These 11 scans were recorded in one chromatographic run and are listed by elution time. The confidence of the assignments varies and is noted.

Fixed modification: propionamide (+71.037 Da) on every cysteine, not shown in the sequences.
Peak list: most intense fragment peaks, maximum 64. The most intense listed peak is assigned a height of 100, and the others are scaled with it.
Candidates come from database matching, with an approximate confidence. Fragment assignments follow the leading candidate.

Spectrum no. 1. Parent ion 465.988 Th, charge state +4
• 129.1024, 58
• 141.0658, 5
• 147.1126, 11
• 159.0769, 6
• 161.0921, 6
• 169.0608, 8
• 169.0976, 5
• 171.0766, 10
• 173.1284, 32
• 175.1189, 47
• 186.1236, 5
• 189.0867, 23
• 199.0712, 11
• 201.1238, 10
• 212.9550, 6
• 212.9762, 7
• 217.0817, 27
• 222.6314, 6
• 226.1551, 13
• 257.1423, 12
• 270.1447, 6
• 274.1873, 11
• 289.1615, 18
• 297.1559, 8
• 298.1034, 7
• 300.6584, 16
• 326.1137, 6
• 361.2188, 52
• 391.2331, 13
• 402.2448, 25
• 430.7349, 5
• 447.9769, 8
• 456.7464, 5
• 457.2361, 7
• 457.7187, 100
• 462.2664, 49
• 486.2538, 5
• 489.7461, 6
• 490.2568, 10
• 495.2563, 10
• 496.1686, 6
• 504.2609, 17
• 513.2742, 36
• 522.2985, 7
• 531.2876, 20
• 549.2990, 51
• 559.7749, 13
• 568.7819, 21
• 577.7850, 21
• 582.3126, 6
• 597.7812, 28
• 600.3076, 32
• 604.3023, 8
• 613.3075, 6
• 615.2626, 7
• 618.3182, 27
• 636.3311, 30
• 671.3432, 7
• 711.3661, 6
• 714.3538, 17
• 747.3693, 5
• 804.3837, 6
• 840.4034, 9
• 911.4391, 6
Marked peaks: y1 +R 175.1189 | y2 +V 274.1873 | y3 +S 361.2188 | y4 +T 462.2664 | y5 +S 549.2990 | y6 +S 636.3311 | b11 2+ 577.7850 | b12 2+ +A 613.3075 | y4-H2O 2+ 222.6314 | y5-H2O 531.2876 | y6-H2O 618.3182 | b2-H2O 169.0608 | b3-H2O 297.1559 | b5-H2O 522.2985 | b10-H2O 2+ 504.2609 | b11-H2O 2+ 568.7819 | b12-H2O 2+ 604.3023 | a2 159.0769 | TS-CO internal 161.0921 | PA internal 169.0976 | TS-H2O internal 171.0766 | GK internal 186.1236 | TS internal 189.0867 | SE-H2O internal 199.0712 | SE internal 217.0817 | KP internal 226.1551 | PAT internal 270.1447 | PATSEE internal 615.2626
Candidates, best first:
  EGKPKPATSEEASSTSVR (prob. 90%)
Formula: C76H129N23O31 | Explained intensity: 47% | From protein: MICOS complex subunit MIC60 (IMMT, F1MXX0) | Position in protein: 167-184

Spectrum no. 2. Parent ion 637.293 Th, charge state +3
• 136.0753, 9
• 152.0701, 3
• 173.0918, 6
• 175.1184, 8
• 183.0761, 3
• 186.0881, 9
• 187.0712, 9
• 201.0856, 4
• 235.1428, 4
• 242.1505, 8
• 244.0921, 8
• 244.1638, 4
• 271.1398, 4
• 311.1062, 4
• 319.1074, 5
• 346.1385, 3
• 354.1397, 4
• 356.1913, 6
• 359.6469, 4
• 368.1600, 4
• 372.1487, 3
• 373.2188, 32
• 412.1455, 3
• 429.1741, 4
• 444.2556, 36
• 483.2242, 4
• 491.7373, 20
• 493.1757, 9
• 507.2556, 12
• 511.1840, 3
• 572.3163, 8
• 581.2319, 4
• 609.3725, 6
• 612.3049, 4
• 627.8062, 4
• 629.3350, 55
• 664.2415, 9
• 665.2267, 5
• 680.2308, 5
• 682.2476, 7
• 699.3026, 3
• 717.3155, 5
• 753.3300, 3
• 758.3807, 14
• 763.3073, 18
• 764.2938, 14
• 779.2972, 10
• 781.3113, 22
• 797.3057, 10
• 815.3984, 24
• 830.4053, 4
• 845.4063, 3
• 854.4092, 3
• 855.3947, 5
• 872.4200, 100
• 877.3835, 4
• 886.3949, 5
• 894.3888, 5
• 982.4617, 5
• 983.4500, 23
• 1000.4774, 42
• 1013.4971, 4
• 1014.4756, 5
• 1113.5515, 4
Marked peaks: y1 +R 175.1184 | y3 +PT 373.2188 | y4 +A 444.2556 | y5 +Q 572.3163 | y6 +G 629.3350 | y7 +E 758.3807 | y8 +G 815.3984 | y9 +G 872.4200 | y10 +Q 1000.4774 | y11 +L 1113.5515 | y16 2+ 855.3947 | b2 +EA 201.0856 | b7 797.3057 | y3-NH3 356.1913 | y6-NH3 612.3049 | y9-H2O 854.4092 | y10-H2O 982.4617 | y10-NH3 983.4500 | y10-H2O 2+ 491.7373 | b2-H2O 183.0761 | b3-H2O 346.1385 | b6-H2O 680.2308 | b7-H2O 779.2972 | a2 173.0918 | QG internal 186.0881 | GE internal 187.0712 | LQ internal 242.1505 | GGE internal 244.0921 | GNV internal 271.1398 | QGGE internal 372.1487 | imm(Y) 136.0753
Candidates, best first:
  EAYM[+31.9898]GNVLQGGEGQAPTR (prob. 90%)
Formula: C78H124N24O30S | Explained intensity: 71% | From protein: Acetyl-CoA acetyltransferase, mitochondrial (ACAT1, Q29RZ0) | Position in protein: 83-100

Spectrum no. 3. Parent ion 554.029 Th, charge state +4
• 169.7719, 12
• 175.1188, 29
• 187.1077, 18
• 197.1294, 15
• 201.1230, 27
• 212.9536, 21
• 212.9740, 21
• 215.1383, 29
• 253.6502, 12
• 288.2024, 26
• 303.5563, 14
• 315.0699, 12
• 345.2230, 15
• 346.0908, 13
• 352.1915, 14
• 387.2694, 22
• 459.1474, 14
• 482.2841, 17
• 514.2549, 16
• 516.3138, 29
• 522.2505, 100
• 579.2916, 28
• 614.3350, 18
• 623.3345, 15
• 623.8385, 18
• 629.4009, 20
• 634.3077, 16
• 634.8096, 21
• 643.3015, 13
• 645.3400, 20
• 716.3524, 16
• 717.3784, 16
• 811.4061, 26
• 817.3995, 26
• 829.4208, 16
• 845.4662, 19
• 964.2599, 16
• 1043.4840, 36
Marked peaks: y1 +R 175.1188 | y2 +L 288.2024 | y4 +QM[+31.9898] 579.2916 | y5 +H 716.3524 | y6 +T 817.3995 | y8 +PE 1043.4840 | y8 2+ 522.2505 | b5 614.3350 | b7 +QS 829.4208 | y10-H2O 2+ 634.3077 | b7-H2O 811.4061 | SV internal 187.1077 | TV internal 201.1230 | y10-H2O 2+ iso1 634.8096
Candidates, best first:
  LHTVYQSVELPETHQM[+31.9898]LR (prob. 85%)
Formula: C96H153N27O31S | Explained intensity: 49% | From protein: Short-chain specific acyl-CoA dehydrogenase, mitochondrial (ACADS, Q3ZBF6) | Position in protein: 25-42

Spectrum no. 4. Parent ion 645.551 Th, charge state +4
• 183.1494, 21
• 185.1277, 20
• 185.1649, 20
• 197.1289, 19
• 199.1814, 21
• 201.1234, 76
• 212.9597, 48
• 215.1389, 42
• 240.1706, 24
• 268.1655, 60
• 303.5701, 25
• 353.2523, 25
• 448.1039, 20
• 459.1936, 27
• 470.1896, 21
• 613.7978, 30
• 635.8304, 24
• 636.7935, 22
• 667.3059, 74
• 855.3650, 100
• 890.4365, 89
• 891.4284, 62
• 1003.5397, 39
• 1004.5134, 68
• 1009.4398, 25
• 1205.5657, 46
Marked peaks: y5 667.3059 | y7 +GM 855.3650 | b2 +TV 201.1234 | b17 2+ 890.4365 | y9-CH4SO 1009.4398
Candidates, best first:
  TVYLVHNFTESGGVAM[+15.9949]GMYNQDK via the M+2 peak (prob. 55%)

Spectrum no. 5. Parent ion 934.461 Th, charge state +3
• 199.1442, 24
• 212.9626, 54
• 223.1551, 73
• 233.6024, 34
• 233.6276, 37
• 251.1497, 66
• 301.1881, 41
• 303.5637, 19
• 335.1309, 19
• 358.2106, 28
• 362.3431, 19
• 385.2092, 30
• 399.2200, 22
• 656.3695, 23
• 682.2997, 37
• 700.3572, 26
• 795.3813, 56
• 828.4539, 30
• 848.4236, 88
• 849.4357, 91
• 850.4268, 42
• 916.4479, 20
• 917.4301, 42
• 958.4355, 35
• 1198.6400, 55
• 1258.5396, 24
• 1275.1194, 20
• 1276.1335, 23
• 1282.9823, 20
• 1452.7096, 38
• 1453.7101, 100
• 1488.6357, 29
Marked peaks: y3 +PGK 301.1881 | y4 +G 358.2106 | y7 +ENV 700.3572 | y8 +K 828.4539 | y12 1198.6400 | y13 2+ +I 656.3695 | y24 2+ 1275.1194 | b2 +HI 251.1497 | b6 682.2997 | b7 +I 795.3813 | b8 +Y 958.4355 | b11 +GNE 1258.5396 | b13 +TE 1488.6357 | a2 223.1551
Candidates, best first:
  HIDCAAIYGNETEIGEALKENVGPGK via the M+2 peak (prob. 90%)
Formula: C120H191N33O42S | Explained intensity: 43% | From protein: Aldo-keto reductase family 1 member A1 (AKR1A1, Q3ZCJ2) | Position in protein: 43-68

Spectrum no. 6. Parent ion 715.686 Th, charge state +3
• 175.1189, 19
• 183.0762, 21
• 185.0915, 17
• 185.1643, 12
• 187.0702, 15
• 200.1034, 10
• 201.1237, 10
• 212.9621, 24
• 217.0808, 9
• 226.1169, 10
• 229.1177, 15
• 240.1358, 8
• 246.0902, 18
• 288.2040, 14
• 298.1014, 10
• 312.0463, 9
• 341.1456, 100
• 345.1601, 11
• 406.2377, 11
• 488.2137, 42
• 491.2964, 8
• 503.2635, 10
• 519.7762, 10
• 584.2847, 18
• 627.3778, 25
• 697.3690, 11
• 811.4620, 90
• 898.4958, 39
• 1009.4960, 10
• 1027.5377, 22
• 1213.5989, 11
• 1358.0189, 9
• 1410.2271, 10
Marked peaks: y1 +R 175.1189 | y2 +I 288.2040 | y5 +PEL 627.3778 | y7 +PS 811.4620 | y7 2+ 406.2377 | y8 +S 898.4958 | y9 +E 1027.5377 | y11 +GE 1213.5989 | b2 +CA 246.0902 | b3 +V 345.1601 | b6-H2O 584.2847 | b7-H2O 697.3690 | SP internal 185.0915 | EG internal 187.0702 | SI internal 201.1237 | SE internal 217.0808
Candidates, best first:
  CAVGSILSEGEESPSPELIR via the M+1 peak (prob. 90%)
Formula: C90H150N24O34S | Explained intensity: 52% | From protein: Testis expressed 264 (TEX264, Q32L30) | Position in protein: 94-113

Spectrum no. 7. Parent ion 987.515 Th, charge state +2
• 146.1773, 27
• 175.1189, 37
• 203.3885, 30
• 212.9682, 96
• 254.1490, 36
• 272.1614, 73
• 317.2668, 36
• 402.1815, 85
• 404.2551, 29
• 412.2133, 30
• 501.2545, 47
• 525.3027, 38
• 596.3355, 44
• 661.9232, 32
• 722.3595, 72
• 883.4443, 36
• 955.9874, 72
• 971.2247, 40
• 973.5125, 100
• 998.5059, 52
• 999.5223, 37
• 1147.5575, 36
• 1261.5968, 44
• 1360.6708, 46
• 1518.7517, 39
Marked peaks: y3 +HVM[+15.9949] 402.1815 | y4 +V 501.2545 | y8 973.5125 | y9 +C 1147.5575 | y10 +N 1261.5968 | y11 +V 1360.6708 | y13 +SA 1518.7517 | b3 +AVT 272.1614 | b3-H2O 254.1490 | b6-H2O 525.3027 | b7-H2O 596.3355
Candidates, best first:
  AVTIASAVNCPLYVVHVM[+15.9949] (prob. 75%)
  AVTIASAVNCPLYVVH[+15.9949]VM (prob. 15%)
These differ only in where the modification sits.
From protein: Dihydropyrimidinase (DPYS, E1BFN6) | Position in protein: 270-287

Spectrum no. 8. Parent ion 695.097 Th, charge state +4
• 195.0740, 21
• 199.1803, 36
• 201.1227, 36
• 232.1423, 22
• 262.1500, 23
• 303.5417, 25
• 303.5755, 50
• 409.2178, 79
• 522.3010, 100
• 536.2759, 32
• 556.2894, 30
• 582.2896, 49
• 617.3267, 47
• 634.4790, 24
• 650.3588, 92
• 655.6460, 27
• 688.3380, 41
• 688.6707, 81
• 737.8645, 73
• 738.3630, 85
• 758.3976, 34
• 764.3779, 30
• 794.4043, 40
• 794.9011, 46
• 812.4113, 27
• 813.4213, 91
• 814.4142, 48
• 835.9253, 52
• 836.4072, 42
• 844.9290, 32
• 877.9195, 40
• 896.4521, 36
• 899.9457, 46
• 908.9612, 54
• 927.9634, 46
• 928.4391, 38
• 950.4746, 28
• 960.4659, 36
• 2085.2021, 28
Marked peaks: y2 +SR 262.1500 | y3 +F 409.2178 | y4 +L 522.3010 | y5 +Q 650.3588 | y6 +Y 813.4213 | b5 536.2759 | b10 2+ 582.2896 | b13 2+ +VPD 737.8645 | b14 2+ +L 794.4043 | b15 2+ +T 844.9290 | b16 2+ +Q 908.9612 | y7-CH4SO 896.4521 | b15-H2O 2+ 835.9253 | b16-H2O 2+ 899.9457 | b13 2+ iso1 738.3630 | b14 2+ iso1 794.9011
Candidates, best first:
  GLDHLLDENRVPDLTQM[+15.9949]YQLFSR via the M+1 peak (prob. 99%)
Formula: C121H190N34O39S | Explained intensity: 53% | From protein: Cullin 4A (CUL4A, F1N3S4) | Position in protein: 308-330

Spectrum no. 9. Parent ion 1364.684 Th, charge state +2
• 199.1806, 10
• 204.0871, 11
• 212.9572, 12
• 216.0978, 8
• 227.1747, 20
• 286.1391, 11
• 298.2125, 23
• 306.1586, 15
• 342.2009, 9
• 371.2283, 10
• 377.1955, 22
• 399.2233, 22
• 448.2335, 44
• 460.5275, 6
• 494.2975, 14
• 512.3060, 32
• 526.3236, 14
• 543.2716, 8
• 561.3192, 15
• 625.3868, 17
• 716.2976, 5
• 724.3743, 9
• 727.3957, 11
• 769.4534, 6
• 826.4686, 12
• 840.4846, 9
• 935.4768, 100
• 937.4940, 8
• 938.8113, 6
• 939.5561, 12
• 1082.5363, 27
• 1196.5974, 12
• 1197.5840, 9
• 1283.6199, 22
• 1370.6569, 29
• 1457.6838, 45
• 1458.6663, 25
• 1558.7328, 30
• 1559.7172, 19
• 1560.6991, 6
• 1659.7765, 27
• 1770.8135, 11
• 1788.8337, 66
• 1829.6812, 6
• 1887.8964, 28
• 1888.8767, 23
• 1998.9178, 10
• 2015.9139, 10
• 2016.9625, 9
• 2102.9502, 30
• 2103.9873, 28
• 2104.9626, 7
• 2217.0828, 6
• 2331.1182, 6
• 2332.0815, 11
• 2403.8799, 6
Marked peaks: y2 +MR 306.1586 | y3 +A 377.1955 | y4 +A 448.2335 | y5 +I 561.3192 | y6 +Y 724.3743 | y8 +PN 935.4768 | y9 +F 1082.5363 | y10 +N 1196.5974 | y11 +S 1283.6199 | y12 +S 1370.6569 | y13 +S 1457.6838 | y14 +T 1558.7328 | y15 +T 1659.7765 | y16 +E 1788.8337 | y17 +V 1887.8964 | y18 +Q 2015.9139 | y19 +S 2102.9502 | y21 +DI 2331.1182 | b2 +LI 227.1747 | b3 +A 298.2125 | b5 +VD 512.3060 | b6 +I 625.3868 | b8 +SQ 840.4846 | b9 +V 939.5561 | y16-H2O 1770.8135 | y18-NH3 1998.9178 | b5-H2O 494.2975 | a2 199.1806 | SQ internal 216.0978 | AVD internal 286.1391 | IAVD internal 399.2233
Candidates, best first:
  LIAVDISQVETTSSSNFPNYIAAMR via the M+1 peak (prob. 99%)
Formula: C119H191N31O40S | Explained intensity: 73% | From protein: sn-1-specific diacylglycerol lipase ABHD11 (ABHD11, Q3SZ73) | Position in protein: 149-173

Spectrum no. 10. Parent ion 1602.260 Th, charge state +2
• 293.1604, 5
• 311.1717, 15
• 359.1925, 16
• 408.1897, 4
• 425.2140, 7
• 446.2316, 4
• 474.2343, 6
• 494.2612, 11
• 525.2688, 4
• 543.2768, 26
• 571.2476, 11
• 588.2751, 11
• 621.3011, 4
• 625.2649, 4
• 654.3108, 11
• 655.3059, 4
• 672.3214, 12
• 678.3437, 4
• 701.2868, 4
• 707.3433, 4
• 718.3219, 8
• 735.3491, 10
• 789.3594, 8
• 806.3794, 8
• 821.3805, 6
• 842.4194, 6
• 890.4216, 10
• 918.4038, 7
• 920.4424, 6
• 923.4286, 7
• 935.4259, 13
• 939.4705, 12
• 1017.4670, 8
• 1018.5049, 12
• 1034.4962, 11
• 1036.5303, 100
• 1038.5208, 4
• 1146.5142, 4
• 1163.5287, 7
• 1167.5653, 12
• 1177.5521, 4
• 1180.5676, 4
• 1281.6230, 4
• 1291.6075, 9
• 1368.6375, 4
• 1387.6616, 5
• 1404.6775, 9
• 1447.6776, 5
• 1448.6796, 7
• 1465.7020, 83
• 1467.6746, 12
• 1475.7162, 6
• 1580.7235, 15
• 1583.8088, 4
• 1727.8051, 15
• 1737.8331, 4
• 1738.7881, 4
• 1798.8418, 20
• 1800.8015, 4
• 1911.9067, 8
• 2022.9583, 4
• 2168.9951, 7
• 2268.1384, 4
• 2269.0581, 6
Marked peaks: y3 +PDK 359.1925 | y4 +S 446.2316 | y5 +P 543.2768 | y6 +E 672.3214 | y8 +GI 842.4194 | y9 +P 939.4705 | y10 +P 1036.5303 | y11 +M 1167.5653 | y12 +N 1281.6230 | y13 +S 1368.6375 | y14 +P 1465.7020 | y15 +D 1580.7235 | y16 +F 1727.8051 | y17 +A 1798.8418 | y18 +L 1911.9067 | y20 +EQ 2168.9951 | b3 +NPV 311.1717 | b4 +N 425.2140 | b5 +Y 588.2751 | b6 +F 735.3491 | b7 +A 806.3794 | b8 +E 935.4259 | b9 +V 1034.4962 | b10 +E 1163.5287 | b11 +Q 1291.6075 | b12 +L 1404.6775 | b13 +A 1475.7162 | b15 +FD 1737.8331 | y5-H2O 525.2688 | y6-H2O 654.3108 | y6-NH3 655.3059 | y10-H2O 1018.5049 | y14-H2O 1447.6776 | y14-NH3 1448.6796 | y19-NH3 2022.9583 | b3-H2O 293.1604 | b4-NH3 408.1897 | b5-NH3 571.2476 | b6-NH3 718.3219 | b7-NH3 789.3594 | b8-NH3 918.4038 | b9-NH3 1017.4670 | b10-NH3 1146.5142 | b12-NH3 1387.6616 | PVNY internal 474.2343 | PPGIE internal 494.2612 | PVNYF internal 621.3011
Candidates, best first:
  NPVNYFAEVEQLAFDPSNMPPGIEPSPDK via the M+1 peak (prob. 99%)
Formula: C144H212N34O47S | Explained intensity: 87% | From protein: Catalase (CAT, P00432) | Position in protein: 321-349

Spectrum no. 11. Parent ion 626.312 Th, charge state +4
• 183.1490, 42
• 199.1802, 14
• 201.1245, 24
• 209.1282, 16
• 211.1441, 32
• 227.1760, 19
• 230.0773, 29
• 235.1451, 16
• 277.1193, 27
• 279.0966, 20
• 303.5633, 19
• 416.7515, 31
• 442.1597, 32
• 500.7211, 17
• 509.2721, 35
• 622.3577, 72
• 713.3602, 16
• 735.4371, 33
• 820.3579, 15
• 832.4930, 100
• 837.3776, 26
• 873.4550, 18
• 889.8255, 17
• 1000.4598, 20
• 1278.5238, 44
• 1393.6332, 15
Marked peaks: y4 509.2721 | y5 +L 622.3577 | y6 +L 735.4371 | y7 +P 832.4930 | y7 2+ 416.7515 | b2 +DN 230.0773 | b8 837.3776 | b9 +Y 1000.4598 | b9 2+ 500.7211 | b11 +YD 1278.5238 | b8-NH3 820.3579 | PL-CO internal 183.1490 | LL-CO internal 199.1802 | LS internal 201.1245 | PL internal 211.1441 | LL internal 227.1760 | FE internal 277.1193 | YD internal 279.0966 | YYD internal 442.1597
Candidates, best first:
  DNAATHQVYYDLFEPLLSQFK via the M+3 peak (prob. 90%)
Formula: C116H167N27O35 | Explained intensity: 84% | From protein: Protein FAM151A (FAM151A, F1N3E9) | Position in protein: 291-311

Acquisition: The sample is from Bos taurus. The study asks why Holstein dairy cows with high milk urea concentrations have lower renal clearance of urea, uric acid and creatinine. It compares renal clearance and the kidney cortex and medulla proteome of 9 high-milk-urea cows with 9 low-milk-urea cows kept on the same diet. Recorded for this sample: strain: German Holstein; material: kidney cortex and medulla; medium: total mixed ration, 15% crude protein. The sample was digested using trypsin. Data acquired on Q Exactive HF.